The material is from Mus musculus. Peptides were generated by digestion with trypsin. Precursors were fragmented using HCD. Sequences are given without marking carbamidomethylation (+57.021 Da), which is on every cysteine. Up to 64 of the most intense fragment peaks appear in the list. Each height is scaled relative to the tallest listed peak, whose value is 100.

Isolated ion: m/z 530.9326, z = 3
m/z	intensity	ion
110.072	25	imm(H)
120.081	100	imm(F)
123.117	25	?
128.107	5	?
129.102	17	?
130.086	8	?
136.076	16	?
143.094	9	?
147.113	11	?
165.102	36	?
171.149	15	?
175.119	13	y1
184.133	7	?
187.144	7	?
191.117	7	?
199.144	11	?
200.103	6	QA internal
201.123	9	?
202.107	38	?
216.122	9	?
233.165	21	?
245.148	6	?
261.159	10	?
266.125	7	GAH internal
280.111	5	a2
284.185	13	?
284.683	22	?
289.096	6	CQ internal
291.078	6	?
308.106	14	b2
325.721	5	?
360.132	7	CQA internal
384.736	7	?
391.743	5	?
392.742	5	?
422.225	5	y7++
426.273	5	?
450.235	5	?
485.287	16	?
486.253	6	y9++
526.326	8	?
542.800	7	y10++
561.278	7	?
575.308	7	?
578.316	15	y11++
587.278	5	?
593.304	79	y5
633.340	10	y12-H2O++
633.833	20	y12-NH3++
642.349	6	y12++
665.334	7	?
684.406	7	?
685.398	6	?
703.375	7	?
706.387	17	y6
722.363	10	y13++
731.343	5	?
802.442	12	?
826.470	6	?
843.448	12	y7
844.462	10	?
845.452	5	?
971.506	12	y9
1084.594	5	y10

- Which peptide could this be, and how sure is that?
  FCQALGAHLPSFSR
Confidence: secure

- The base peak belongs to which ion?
  The ion at m/z 120.081 is imm(F), corresponding to the immonium ion of phenylalanine.